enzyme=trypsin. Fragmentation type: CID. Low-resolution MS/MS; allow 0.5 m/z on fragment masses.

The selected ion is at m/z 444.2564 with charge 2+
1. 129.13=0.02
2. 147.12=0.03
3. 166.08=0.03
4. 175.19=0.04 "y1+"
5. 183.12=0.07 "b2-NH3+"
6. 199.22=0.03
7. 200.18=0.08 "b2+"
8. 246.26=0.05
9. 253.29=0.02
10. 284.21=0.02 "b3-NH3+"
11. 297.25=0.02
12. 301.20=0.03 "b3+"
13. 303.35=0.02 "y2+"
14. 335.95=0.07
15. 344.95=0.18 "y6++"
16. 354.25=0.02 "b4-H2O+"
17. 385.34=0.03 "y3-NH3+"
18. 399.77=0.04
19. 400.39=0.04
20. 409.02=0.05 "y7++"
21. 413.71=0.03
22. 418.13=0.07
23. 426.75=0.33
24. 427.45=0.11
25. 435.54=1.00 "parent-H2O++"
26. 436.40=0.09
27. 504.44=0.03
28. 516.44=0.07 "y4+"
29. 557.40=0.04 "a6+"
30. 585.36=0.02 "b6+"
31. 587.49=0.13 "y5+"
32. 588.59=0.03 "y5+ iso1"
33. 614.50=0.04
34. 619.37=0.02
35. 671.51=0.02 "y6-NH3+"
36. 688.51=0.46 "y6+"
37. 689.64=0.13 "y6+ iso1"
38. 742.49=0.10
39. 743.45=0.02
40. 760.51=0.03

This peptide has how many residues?
Residues: 8.

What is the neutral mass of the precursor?
Applying (m/z − 1.00728) × 2 yields 886.498 Da.

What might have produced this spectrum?
AQTANVKR (confidence 0.99)

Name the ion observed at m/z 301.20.
m/z 301.20 is b3+: the first 3 residues (AQT), charge 1+.

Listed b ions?
b2, b3 and b6.

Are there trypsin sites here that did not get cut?
Cleavage did not occur after K7; the total is 1.

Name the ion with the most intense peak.
The ion parent-H2O++ accounts for m/z 435.54: the whole peptide after loss of water.